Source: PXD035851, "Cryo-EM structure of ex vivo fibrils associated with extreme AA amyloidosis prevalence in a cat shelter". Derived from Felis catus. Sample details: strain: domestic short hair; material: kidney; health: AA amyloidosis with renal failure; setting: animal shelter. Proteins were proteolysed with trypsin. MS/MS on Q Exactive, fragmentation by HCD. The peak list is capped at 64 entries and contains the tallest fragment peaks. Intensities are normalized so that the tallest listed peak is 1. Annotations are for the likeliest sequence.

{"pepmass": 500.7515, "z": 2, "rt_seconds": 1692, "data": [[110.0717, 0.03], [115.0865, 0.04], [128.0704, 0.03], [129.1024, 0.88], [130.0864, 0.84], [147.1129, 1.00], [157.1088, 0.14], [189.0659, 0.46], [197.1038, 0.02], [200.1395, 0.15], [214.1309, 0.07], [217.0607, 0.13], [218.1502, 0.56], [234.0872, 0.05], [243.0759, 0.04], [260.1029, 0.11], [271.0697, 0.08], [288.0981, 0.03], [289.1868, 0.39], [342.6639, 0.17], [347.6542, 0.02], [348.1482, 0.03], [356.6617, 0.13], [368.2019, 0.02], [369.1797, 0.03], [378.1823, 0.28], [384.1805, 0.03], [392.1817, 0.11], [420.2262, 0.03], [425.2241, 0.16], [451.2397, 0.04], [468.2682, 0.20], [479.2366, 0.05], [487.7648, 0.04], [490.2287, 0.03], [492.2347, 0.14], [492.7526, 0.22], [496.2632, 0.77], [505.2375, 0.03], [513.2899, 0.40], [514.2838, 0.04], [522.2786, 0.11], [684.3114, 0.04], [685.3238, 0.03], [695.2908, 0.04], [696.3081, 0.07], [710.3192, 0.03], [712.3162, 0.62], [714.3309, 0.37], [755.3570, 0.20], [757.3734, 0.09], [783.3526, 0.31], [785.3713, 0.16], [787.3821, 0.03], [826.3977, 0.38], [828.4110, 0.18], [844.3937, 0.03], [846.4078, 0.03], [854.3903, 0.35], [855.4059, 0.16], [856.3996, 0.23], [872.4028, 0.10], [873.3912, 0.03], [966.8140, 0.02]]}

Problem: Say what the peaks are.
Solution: 147.1129 [y(1)], 218.1502 [y(2)], 289.1868 [y(3)], 872.4028 [y(7)], 712.3162 [b(5)], 356.6617 [b(5)(2+)], 783.3526 [b(6)], 392.1817 [b(6)(2+)], 854.3903 [b(7)], 129.1024 [y(1)-18], 130.0864 [y(1)-17], 200.1395 [y(2)-18], 695.2908 [b(5)-17], 347.6542 [b(5)-18(2+)], 348.1482 [b(5)-17(2+)], 755.3570 [a(6)], 826.3977 [a(7)], 492.2347 [p-17(2+)]

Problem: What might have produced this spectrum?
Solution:
- KC[+57.0215]PYYAAK (highly likely, 90%)

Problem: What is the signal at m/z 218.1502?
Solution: At m/z 218.1502 the ion is y(2), which denotes the last 2 residues (AK), charge 1+.